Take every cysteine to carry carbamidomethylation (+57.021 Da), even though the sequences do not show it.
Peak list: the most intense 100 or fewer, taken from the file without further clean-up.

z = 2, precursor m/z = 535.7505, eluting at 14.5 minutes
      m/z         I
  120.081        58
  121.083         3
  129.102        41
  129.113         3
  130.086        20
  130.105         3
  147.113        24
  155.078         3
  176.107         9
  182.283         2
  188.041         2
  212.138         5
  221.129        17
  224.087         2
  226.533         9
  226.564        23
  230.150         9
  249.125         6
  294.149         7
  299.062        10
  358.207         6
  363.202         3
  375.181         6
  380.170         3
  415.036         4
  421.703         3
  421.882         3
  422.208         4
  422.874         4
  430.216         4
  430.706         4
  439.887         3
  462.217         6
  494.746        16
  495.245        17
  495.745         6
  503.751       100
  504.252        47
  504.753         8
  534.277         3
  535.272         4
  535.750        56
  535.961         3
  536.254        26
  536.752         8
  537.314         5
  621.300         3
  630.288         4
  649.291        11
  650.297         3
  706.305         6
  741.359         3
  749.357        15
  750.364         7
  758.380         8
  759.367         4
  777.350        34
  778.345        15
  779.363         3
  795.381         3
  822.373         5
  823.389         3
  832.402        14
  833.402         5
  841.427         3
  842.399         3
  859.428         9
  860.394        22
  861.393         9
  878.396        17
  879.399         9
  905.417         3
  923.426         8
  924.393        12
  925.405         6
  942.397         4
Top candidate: FTERDGAM[+15.9949]K
Conf.: 0.99
Formula: C44H71N13O16S
Precursor mass error: +0.2 ppm
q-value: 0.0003
From protein: Glyceraldehyde-3-phosphate dehydrogenase (SAMN02745226_01588, A0A1M7T5U4)
Measured neutral mass: 1069.486 Da
Residues the ladder does not order: E3-D5
Peak labels: y1 (147.113), y2 (294.149), y4 (422.208), y7 (822.373), y8 (923.426), y8++ (462.217), b2 (249.125), b5 (649.291), b6 (706.305), b7 (777.350), b8 (924.393), y1-H2O (129.102), y1-NH3 (130.086), y2-CH4SO (230.150), y4-CH4SO (358.207), y7-CH4SO (758.380), y8-CH4SO (859.428), y8-H2O (905.417), y8-CH4SO++ (430.216), b7-H2O++ (380.170), b8-CH4SO (860.394), a2 (221.129), a5 (621.300), a7 (749.357), parent-CH4SO++ (503.751), parent++ (535.750), immonium F (120.081), immonium R (129.113), immonium F isotope (121.083), y1-H2O isotope (130.105), parent-CH4SO++ isotope (504.252), parent-CH4SO++ 2nd isotope (504.753), parent++ isotope (536.254), parent++ 2nd isotope (536.752), b5 isotope (650.297), a7 isotope (750.364), b8-CH4SO isotope (861.393), b8 isotope (925.405)

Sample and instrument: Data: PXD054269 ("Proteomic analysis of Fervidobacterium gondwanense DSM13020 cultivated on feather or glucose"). The specimen is from Fervidobacterium gondwanense DSM 13020. The study asks which enzymes thermophilic Fervidobacterium strains use to degrade feather keratin, comparing cells grown on chicken feather or glucose as sole carbon source. This dataset covers the non-keratinolytic strain F. gondwanense DSM 13020, used as a negative control, with both cellular proteome and exoproteome analysed by label-free shotgun proteomics. Experimental condition: strain: DSM 13020; genome: CP126501. Digestion protease: trypsin. Instrument | Orbitrap Exploris 480.